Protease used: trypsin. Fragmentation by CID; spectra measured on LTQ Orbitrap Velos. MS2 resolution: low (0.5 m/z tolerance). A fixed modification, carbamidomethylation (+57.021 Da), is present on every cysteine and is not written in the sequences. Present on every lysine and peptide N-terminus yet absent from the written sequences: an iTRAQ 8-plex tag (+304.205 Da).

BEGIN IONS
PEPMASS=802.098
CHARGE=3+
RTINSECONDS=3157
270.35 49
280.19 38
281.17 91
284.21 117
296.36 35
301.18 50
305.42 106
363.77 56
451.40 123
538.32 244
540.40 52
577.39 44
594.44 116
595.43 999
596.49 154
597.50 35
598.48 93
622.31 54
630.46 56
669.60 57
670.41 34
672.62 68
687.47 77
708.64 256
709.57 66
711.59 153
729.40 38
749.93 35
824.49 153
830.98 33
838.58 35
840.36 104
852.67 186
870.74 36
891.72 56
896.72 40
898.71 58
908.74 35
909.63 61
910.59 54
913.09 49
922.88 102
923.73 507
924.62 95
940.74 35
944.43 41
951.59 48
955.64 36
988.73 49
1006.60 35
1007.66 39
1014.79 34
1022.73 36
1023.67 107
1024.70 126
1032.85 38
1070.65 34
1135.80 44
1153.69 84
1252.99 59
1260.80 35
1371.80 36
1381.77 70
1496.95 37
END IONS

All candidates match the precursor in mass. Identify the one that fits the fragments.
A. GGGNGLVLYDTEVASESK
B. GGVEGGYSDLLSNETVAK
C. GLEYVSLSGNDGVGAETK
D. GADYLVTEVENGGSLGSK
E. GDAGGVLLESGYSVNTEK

D fits best. Matched b and y ions stand at 5 for A, 3 for B, 7 for C, 14 for D and 3 for E.

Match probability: 0.99
Fragment matches:
y1 451.40
y2 538.32
y3 595.43
y4 708.64
y6 852.67
y7 909.63
y8 1023.67
b4 711.59
b5 824.49
b6 923.73
b7 1024.70
b8 1153.69
b10 1381.77
y14-H2O^2+ 838.58
b15-H2O^2+ 896.72
y3 M+1 596.49
y4 M+1 709.57
b6 M+1 924.62